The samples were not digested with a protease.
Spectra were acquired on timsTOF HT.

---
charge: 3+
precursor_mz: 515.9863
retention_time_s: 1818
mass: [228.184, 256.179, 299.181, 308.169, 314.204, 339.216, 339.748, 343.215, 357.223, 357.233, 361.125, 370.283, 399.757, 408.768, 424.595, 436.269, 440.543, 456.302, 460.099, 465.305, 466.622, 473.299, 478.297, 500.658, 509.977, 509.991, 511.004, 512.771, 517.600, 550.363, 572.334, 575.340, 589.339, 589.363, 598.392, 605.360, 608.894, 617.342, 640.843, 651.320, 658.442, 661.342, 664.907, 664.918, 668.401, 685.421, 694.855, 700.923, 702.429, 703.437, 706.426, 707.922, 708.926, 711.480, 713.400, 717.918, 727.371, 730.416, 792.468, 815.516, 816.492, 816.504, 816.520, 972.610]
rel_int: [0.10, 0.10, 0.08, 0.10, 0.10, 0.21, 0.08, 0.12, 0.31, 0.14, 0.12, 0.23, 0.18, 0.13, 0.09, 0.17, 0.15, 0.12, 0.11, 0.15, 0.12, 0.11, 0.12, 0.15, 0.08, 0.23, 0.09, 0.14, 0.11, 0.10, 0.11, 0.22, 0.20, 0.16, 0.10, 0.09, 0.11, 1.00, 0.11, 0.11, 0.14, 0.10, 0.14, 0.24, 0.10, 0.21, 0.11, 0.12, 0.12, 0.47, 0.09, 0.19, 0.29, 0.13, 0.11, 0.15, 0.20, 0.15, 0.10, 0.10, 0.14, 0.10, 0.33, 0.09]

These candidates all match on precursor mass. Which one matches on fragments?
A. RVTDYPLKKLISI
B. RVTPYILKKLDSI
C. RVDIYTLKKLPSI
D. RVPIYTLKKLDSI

Candidate B. b and y ions matched in the spectrum: 3 for A, 11 for B, 2 for C and 8 for D.

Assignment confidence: 99%
Fragment assignments: 617.342 -> b5, 703.437 -> y6, 816.520 -> y7, 357.223 -> b3, 370.283 -> internal-LKK, 575.340 -> y5, 685.421 -> y6-18, 339.216 -> b3-18, 707.922 -> b12^2+, 399.757 -> y7-18^2+, 436.269 -> b4-18, 465.305 -> y8^2+, 730.416 -> b6, 408.768 -> y7^2+, 702.429 -> a6, 456.302 -> y8-18^2+, 343.215 -> y6-18^2+, 713.400 -> b6-17, 550.363 -> b9^2+, 598.392 -> b10-17^2+, 256.179 -> b2, 228.184 -> a2, 509.977 -> parent-18^3+